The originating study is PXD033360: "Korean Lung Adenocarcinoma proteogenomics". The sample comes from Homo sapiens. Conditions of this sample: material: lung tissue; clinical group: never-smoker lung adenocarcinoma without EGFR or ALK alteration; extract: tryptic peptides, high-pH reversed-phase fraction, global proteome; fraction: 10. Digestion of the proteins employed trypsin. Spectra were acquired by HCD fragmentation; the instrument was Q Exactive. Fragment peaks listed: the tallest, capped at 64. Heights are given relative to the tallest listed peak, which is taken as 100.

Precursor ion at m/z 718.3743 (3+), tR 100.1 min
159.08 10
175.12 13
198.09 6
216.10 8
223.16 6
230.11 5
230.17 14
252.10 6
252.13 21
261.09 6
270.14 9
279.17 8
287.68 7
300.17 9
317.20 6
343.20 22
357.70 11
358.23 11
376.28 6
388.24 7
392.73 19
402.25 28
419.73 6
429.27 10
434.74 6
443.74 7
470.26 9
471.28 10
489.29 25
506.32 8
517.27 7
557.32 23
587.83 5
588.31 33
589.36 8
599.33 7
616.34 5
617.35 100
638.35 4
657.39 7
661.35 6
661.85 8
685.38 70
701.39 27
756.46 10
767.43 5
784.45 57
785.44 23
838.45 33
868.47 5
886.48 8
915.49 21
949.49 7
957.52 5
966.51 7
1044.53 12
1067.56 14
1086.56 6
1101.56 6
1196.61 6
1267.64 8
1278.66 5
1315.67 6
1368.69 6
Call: [+229.1629]-SATQPATAETQHIADQVR
Estimated probability: 99%
Modified residues: a TMT 6/10/11-plex tag on the N-terminus | Molecular formula: C87[13C]4H150N27[15N]O32 | Theoretical neutral mass: 2152.1075 Da | Mass error: -3.0 ppm | From protein: Cystatin-B (CSTB, P04080) | Location: 7-24 | Species: Homo sapiens | Precursor neutral mass: 2152.101 Da
Peak assignments: y1+ 175.12, internal TQ 230.11, intact tag 230.17, internal PAT-H2O 252.13, internal PAT 270.14, b1+ 317.20, b2+ 388.24, y3+ 402.25, y7++ 419.73, b3-H2O+ 471.28, b3+ 489.29, y4+ 517.27, y5+ 588.31, a4+ 589.36, b4-H2O+ 599.33, b4+ 617.35, y6+ 701.39, b6-H2O+ 767.43, y7+ 838.45, b7-H2O+ 868.47, b7+ 886.48, y8-NH3+ 949.49, b8+ 957.52, y8+ 966.51, y9+ 1067.56, b9+ 1086.56, y10+ 1196.61, y11+ 1267.64, b11+ 1315.67, y12+ 1368.69